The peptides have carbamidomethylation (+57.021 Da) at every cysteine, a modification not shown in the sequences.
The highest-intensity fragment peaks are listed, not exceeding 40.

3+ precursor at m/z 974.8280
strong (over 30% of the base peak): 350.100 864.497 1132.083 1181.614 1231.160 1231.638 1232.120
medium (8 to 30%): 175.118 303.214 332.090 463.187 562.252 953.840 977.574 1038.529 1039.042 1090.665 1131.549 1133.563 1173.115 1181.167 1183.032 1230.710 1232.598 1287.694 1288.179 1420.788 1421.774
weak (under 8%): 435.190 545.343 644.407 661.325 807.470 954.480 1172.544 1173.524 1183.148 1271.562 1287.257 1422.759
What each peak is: 350.100 is b3; 864.497 is y7; 977.574 is y8; 463.187 is b4; 562.252 is b5; 175.118 is y1; 332.090 is b3-H2O; 1420.788 is y13; 303.214 is y2; 1090.665 is y9; 1038.529 is y19++; 435.190 is a4; 807.470 is y6; 661.325 is b6; 545.343 is y4; 644.407 is y5
Candidates: {"DSM[Oxidation]IVVWERPASDGGSEILGYVLEKR": "99%"}
Modified residues: oxidation on M3
Molecular formula: C128H204N34O42S
Explained intensity: 29%
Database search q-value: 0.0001
From protein: Titin (Ttn, A2ASS6)
Stretches of unproven order: D1-M3, E8-D13, G14-E17, L23-E24

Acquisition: The sample was taken from Mus musculus. The protease here was trypsin. Note that the data were acquired on Orbitrap Fusion Lumos with HCD fragmentation.